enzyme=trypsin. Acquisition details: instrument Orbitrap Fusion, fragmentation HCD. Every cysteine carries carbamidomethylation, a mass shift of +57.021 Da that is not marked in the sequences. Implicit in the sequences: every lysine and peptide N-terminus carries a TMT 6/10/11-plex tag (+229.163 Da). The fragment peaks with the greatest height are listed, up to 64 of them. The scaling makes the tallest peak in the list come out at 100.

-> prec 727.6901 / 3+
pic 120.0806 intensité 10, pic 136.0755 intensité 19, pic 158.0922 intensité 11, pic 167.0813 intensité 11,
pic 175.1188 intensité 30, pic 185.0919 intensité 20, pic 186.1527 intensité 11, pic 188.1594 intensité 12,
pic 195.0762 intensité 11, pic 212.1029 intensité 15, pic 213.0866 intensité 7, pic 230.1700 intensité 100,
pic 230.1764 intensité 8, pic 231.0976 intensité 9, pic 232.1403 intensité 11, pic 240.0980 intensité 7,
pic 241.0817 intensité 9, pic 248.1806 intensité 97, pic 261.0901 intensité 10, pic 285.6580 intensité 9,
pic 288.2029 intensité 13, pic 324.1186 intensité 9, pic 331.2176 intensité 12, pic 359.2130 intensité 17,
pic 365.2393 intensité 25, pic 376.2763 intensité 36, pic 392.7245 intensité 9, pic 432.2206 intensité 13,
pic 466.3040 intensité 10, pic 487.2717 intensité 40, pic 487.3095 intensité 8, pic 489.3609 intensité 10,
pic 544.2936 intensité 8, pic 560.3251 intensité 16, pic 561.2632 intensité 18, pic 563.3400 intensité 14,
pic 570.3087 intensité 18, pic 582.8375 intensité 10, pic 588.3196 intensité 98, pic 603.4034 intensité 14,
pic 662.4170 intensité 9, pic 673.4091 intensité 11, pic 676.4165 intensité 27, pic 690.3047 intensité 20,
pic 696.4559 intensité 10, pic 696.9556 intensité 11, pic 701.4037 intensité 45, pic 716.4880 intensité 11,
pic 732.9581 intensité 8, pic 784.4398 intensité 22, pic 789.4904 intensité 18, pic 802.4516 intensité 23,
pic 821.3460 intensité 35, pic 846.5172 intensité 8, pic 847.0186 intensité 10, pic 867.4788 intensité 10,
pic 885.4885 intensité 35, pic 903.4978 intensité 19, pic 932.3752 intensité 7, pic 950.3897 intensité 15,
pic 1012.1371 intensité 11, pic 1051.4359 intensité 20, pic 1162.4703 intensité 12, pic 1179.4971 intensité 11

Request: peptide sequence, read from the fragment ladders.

Precursor m/z 727.6901 at 3+ works out to 2180.048 Da neutral mass.

y ladder, starting at 19.018 for water plus a proton, read from the C-terminus:
y1 175.1188: +156.1010 = R
y3 432.2206: +257.1018 = a gap consistent with A + W, or C(+57.02) + P, or E + Q
y4 561.2632: +129.0426 = E
y5 690.3047: +129.0415 = E
y6 821.3460: +131.0413 = M
y7 950.3897: +129.0437 = E
y8 1051.4359: +101.0462 = T
y9 1179.4971: +128.0612 = Q
Gap from the last y ion to MH+: 1001.56 = a gap that this step does not resolve

b series (read from the N-terminus; start 1.007, a proton):
b1 359.2130: +358.2057 = E with the terminal +229.16
b2 487.2717: +128.0587 = Q
b3 588.3196: +101.0479 = T
b4 701.4037: +113.0841 = L/I
b5 802.4516: +101.0479 = T
b6 903.4978: +101.0462 = T

Across the two ladders, b 903.4978 to the complement of y 1179.4971: 99.07 = V

So far the sequence reads EQTLTTVQTEMEE<257.1018>R, with masses in place of the unread parts. L stands for leucine or isoleucine, which have the same mass.

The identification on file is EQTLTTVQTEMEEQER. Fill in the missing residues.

257.1018 = QE (calculated 257.101)
The whole peptide comes to 2180.047 Da, against 2180.048 measured.

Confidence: high, 99%
Annotated peaks: y1-17 158.0922; y1 175.1188; TE-18 internal 213.0866; tag ion 230.1700; TE internal 231.0976; EM internal 261.0901; a1 331.2176; b1 359.2130; y3 432.2206; b2 487.2717; a3 560.3251; y4 561.2632; b3-18 570.3087; b3 588.3196; a4 673.4091; y5 690.3047; b4 701.4037; b5-18 784.4398; b5 802.4516; y6 821.3460; b6-18 885.4885; b6 903.4978; y7-18 932.3752; y7 950.3897; y8 1051.4359; y9-17 1162.4703; y9 1179.4971